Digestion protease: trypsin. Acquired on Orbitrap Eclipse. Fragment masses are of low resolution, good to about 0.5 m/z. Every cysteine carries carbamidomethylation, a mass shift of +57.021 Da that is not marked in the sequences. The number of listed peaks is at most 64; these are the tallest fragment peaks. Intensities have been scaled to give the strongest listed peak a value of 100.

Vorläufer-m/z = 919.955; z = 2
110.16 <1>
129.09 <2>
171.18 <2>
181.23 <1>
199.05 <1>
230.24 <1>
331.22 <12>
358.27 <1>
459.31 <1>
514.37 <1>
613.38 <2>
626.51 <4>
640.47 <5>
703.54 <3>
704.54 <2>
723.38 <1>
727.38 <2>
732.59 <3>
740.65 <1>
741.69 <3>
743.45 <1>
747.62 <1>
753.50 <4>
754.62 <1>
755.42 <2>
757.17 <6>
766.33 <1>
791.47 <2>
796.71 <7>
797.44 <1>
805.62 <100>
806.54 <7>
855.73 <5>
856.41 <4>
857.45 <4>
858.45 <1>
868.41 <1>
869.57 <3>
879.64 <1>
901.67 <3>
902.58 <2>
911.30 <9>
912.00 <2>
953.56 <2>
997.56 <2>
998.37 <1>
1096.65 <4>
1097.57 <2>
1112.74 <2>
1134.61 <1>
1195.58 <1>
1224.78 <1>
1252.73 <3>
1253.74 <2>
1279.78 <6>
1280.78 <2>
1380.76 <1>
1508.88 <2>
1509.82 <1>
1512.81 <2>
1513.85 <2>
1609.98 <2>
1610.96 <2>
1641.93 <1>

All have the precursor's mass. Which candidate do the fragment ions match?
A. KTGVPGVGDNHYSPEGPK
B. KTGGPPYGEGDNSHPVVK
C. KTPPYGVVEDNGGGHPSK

Candidate C, KTPPYGVVEDNGGGHPSK. The counts of b and y ions that match are 7 for A, 6 for B and 16 for C.

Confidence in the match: very strong, 99%
Peak labels: 110.16 = imm H, 331.22 = y3, 626.51 = b6-18, 753.50 = y8, 754.62 = y8 iso1, 757.17 = y15^2, 796.71 = y16-18^2, 805.62 = y16^2, 911.30 = parent-18^2, 997.56 = y10, 998.37 = y10 iso1, 1096.65 = y11, 1097.57 = y11 iso1, 1252.73 = y13, 1253.74 = y13 iso1, 1508.88 = b15, 1509.82 = b15 iso1, 1512.81 = y15, 1513.85 = y15 iso1, 1609.98 = y16, 1610.96 = y16 iso1